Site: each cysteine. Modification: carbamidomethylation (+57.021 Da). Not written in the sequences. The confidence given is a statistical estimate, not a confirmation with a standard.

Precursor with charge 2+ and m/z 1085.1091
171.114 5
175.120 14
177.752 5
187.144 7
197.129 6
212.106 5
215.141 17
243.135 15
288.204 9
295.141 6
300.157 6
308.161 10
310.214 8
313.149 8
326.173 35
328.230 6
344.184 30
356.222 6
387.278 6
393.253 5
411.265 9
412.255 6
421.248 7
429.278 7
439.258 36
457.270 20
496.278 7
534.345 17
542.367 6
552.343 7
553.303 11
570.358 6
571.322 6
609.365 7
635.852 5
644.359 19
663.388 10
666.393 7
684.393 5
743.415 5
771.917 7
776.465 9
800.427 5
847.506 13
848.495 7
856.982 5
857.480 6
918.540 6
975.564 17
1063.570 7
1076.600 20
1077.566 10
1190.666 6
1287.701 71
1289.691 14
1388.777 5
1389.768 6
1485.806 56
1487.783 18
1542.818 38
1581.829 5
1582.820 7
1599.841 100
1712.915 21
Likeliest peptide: Q[Deamidated]LTLLGGPTPNTGAALEFVLR (confidence 99%)
Modifications: deamidation on Q1
Theoretical neutral mass: 2168.1841 Da
Explained intensity: 80%
Bond coverage: 19 of 20
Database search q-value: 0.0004
From protein: Collagen alpha-3(VI) chain (COL6A3, P12111)
Position in protein: 1097-1117
Species: Homo sapiens
Order taken from the database: Q1-L2
Fragment matches: 171.11 [internal LG], 175.12 [y1], 212.11 [internal PN], 215.14 [a2], 243.14 [b2], 288.20 [y2], 295.14 [internal TPN-H2O], 313.15 [internal TPN], 326.17 [b3-H2O], 344.18 [b3], 387.28 [y3], 439.26 [b4-H2O], 457.27 [b4], 534.35 [y4], 552.34 [b5-H2O], 570.36 [b5], 609.37 [b6-H2O], 635.85 [y12-NH3^2], 644.36 [y12^2], 663.39 [y5], 666.39 [b7-H2O], 684.39 [b7], 743.42 [y14^2], 771.92 [y15^2], 776.47 [y6], 800.43 [y16^2], 847.51 [y7], 856.98 [y17^2], 857.48 [y17^2 M+1], 918.54 [y8], 975.56 [y9], 1076.60 [y10], 1190.67 [y11], 1287.70 [y12], 1388.78 [y13], 1389.77 [y13 M+1], 1485.81 [y14], 1542.82 [y15], 1581.83 [y16-H2O], 1582.82 [y16-NH3], 1599.84 [y16], 1712.92 [y17]

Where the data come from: Origin (species): Homo sapiens. Sample details: material: kidney biopsy, formalin-fixed paraffin-embedded; clinical group: focal segmental glomerulosclerosis (children). The protein sample was treated with trypsin for digestion. Run on Q Exactive HF, fragmented with HCD.